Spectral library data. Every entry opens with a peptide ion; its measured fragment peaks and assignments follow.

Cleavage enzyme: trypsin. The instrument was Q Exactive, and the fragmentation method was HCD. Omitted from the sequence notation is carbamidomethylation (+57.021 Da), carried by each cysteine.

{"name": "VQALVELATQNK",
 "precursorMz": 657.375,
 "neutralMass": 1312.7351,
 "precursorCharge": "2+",
 "peaks": [[101.071, 18, "imm Q"], [102.055, 20, "imm E"], [110.071, 31], [117.102, 47], [120.081, 33], [129.102, 58, "y1-H2O"], [130.086, 17, "y1-NH3"], [136.076, 65], [147.113, 31, "y1"], [155.081, 15], [157.097, 36], [157.133, 19], [171.076, 17], [171.113, 14], [173.129, 12], [175.119, 48], [183.113, 11], [183.149, 12], [185.092, 38], [185.129, 24], [197.128, 29], [199.181, 14], [200.103, 14], [200.139, 15, "a2"], [201.123, 16], [207.112, 14], [211.108, 32, "b2-NH3"], [226.119, 18], [228.134, 100, "b2"], [229.117, 12], [235.075, 17], [242.150, 19], [244.164, 11], [257.088, 12], [261.153, 20, "y2"], [266.149, 15], [284.160, 22], [296.163, 12], [299.172, 63, "b3"], [314.172, 14, "int(ELA)"], [342.201, 12, "int(LVE)"], [371.203, 13, "y3-H2O"], [413.238, 15, "int(ALVE)"], [490.263, 36, "y4"], [534.264, 16], [536.266, 12], [561.301, 25, "y5"], [593.274, 24], [637.296, 12], [642.813, 13], [674.375, 20, "y6"], [749.443, 11], [770.449, 20], [778.385, 15], [780.392, 14], [803.421, 26, "y7"], [848.409, 13], [850.424, 18], [871.492, 32], [888.316, 13], [902.485, 30, "y8"], [942.537, 17], [1029.567, 48], [1086.607, 22, "y10"]]}
Conf.: 99%

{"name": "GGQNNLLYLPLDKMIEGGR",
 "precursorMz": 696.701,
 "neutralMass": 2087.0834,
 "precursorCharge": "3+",
 "peaks": [[167.465, 7], [170.533, 6], [183.149, 20, "int(LP-CO)"], [200.140, 10, "int(NL-CO)"], [211.144, 12, "int(LP)"], [212.068, 9], [226.082, 10, "b3-NH3"], [227.176, 9, "int(LL)"], [228.133, 7, "int(NL)"], [243.110, 11, "b3"], [244.129, 9, "int(DK)"], [249.160, 33, "int(LY-CO)"], [277.153, 30, "int(LY)"], [289.161, 21, "y3"], [295.104, 12], [326.172, 16, "int(PLD)"], [340.126, 13, "b4-NH3"], [342.177, 17, "int(NNL)"], [390.237, 14, "int(LLY)"], [409.145, 7], [418.204, 14, "y4"], [420.115, 12], [437.141, 16], [455.262, 7, "int(NNLL)"], [531.289, 20, "y5"], [550.218, 10], [558.299, 90, "y10++"], [567.253, 7, "b6-NH3"], [585.311, 10, "int(PLDKM)"], [614.841, 16, "y11++"], [662.329, 34, "y6"], [790.426, 33, "y7"], [905.450, 31, "y8"], [1018.530, 13, "y9"], [1019.526, 15, "y9 M+1"], [1115.586, 100, "y10"], [1228.682, 15, "y11"], [1391.738, 13, "y12"], [1392.718, 11], [1512.048, 8], [1761.359, 8], [2098.259, 8]]}
Conf.: 99%

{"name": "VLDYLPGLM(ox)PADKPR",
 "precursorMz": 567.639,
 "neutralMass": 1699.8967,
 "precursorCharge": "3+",
 "peaks": [[120.081, 22], [129.102, 15], [136.076, 46, "imm Y"], [139.818, 7], [147.040, 7], [155.082, 37, "int(PG)"], [167.020, 10], [175.119, 16, "y1"], [184.439, 8], [185.165, 78, "a2"], [199.180, 11], [213.160, 24, "b2"], [215.139, 11], [229.119, 13, "int(LD)"], [249.160, 12], [251.103, 43, "int(DY-CO)"], [256.209, 8], [268.165, 24, "int(LPG)"], [272.171, 18, "y2"], [279.097, 30, "int(DY)"], [284.124, 9, "int(PAD)"], [292.091, 8], [328.187, 37, "b3"], [351.204, 18], [386.112, 13], [392.181, 32, "int(LDY)"], [400.267, 57, "y3"], [415.200, 30, "int(PGLM(ox))"], [517.296, 49, "y10-CH4SO++"], [549.293, 84, "y10++"], [550.287, 12], [683.383, 100, "y6"], [731.464, 8], [766.420, 20, "y7-CH4SO"], [804.177, 10], [830.419, 12, "y7"], [907.482, 14], [936.522, 13, "y9-CH4SO"], [937.535, 13], [1033.581, 45, "y10-CH4SO"], [1097.581, 25, "y10"], [1111.566, 12], [1450.332, 12]]}
Conf.: 99%

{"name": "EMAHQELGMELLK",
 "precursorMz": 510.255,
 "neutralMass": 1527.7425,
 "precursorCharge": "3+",
 "peaks": [[110.071, 53, "imm H"], [113.071, 9], [120.081, 62], [129.066, 11], [129.102, 100, "y1-H2O"], [130.086, 46, "y1-NH3"], [133.856, 8], [136.076, 51], [141.066, 8], [143.118, 9], [147.113, 55, "y1"], [155.082, 10], [157.097, 26], [159.092, 17], [161.073, 15], [167.045, 13], [167.081, 37], [171.113, 10], [173.128, 17], [175.119, 39], [183.149, 11], [185.092, 24], [187.144, 8, "y3++"], [189.069, 22], [199.179, 9], [201.124, 9], [209.104, 13], [215.139, 22], [219.081, 9], [221.128, 15], [237.124, 8], [243.133, 11], [260.197, 35, "y2"], [261.090, 17, "b2"], [261.156, 12], [268.129, 11], [286.138, 8], [318.112, 38, "int(GME)"], [337.162, 9, "int(AHQ)"], [373.281, 14, "y3"], [410.203, 11], [413.145, 8], [423.179, 19], [431.195, 26, "int(ELGM)"], [451.180, 33, "b4-H2O"], [466.197, 8], [466.761, 13, "y8++"], [468.202, 13, "int(MAHQ)"], [474.270, 39], [475.265, 20], [477.228, 9], [484.314, 9, "y4-H2O"], [502.318, 16, "y4"], [541.368, 9], [579.234, 52, "b5-H2O"], [587.352, 53], [633.363, 13, "y5"], [690.385, 41, "y6"], [708.274, 55, "b6-H2O"], [726.287, 13, "b6"], [734.415, 46], [835.472, 50], [836.457, 10], [1184.167, 8]]}
Conf.: 99%

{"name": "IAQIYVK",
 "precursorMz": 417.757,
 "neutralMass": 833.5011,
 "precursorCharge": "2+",
 "peaks": [[60.045, 3], [60.056, 2], [67.675, 2], [69.071, 4], [70.066, 26], [72.081, 10, "imm V"], [74.061, 2], [84.045, 4, "imm Q-NH3"], [84.081, 9, "imm K-NH3"], [86.097, 100, "imm L/I"], [87.056, 3], [101.071, 5, "imm Q"], [102.055, 2], [110.071, 2], [112.087, 3], [113.071, 2], [115.087, 3], [116.071, 2], [120.081, 4], [129.102, 13, "y1-H2O"], [130.086, 4, "y1-NH3"], [136.076, 11, "imm Y"], [147.113, 10, "y1"], [157.134, 13, "a2"], [158.092, 4], [172.072, 2], [173.128, 27], [173.143, 1], [175.119, 42], [183.149, 2], [185.128, 4, "b2"], [187.144, 2], [200.103, 8, "int(AQ)"], [201.124, 5], [214.155, 2, "int(QI-CO)"], [215.139, 4], [229.129, 2], [242.150, 4, "int(QI)"], [243.133, 5], [246.180, 5, "y2"], [269.124, 3], [270.144, 3], [277.154, 4, "int(IY)"], [287.134, 3], [288.154, 2], [288.202, 2], [304.163, 2], [313.187, 8, "b3"], [366.187, 1], [382.208, 3], [388.189, 2], [400.218, 3], [405.212, 2, "int(QIY)"], [409.245, 7, "y3"], [426.754, 3], [432.256, 3], [442.229, 1], [476.250, 2, "int(AQIY)"], [506.226, 2], [522.328, 3, "y4"], [632.372, 6], [633.374, 13], [650.384, 2, "y5"], [721.424, 6, "y6"]]}
Conf.: 99%

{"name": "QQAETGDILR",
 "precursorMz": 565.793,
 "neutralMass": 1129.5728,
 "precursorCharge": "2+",
 "peaks": [[83.061, 11], [84.045, 46, "imm E-H2O"], [84.081, 43], [86.092, 7], [86.097, 100, "imm L/I"], [101.071, 24, "a1"], [102.055, 15, "imm E"], [110.071, 16], [112.087, 9, "imm R-NH3"], [120.081, 8], [128.082, 23], [129.066, 36], [129.102, 79], [130.086, 11], [136.076, 18], [146.092, 11], [147.076, 7], [147.113, 18], [157.133, 12], [158.092, 11, "y1-NH3"], [159.092, 12], [171.075, 8], [173.091, 7, "int(AE-CO)"], [175.119, 91, "y1"], [183.149, 7], [185.128, 13], [201.087, 16, "int(AE)"], [211.119, 19], [212.103, 13], [223.071, 9], [226.118, 18], [239.114, 30, "b2-H2O"], [240.097, 47, "b2-NH3"], [244.128, 9], [257.125, 7, "b2"], [258.144, 10], [271.176, 8, "y2-NH3"], [273.119, 8], [280.165, 15], [288.201, 11, "y2"], [310.152, 7, "b3-H2O"], [311.134, 13, "b3-NH3"], [401.288, 45, "y3"], [473.256, 9], [474.267, 16], [494.201, 9], [503.208, 8], [548.277, 10], [556.788, 34, "prec-H2O++"], [557.279, 25, "prec-NH3++"], [573.334, 33, "y5"], [587.351, 30], [674.383, 60, "y6"], [702.376, 34], [712.286, 10, "b7-H2O"], [743.346, 14], [768.366, 9], [785.410, 13, "y7-H2O"], [803.427, 26, "y7"], [828.435, 9], [830.461, 12], [874.464, 61, "y8"], [945.483, 11], [946.508, 8]]}
Conf.: 99%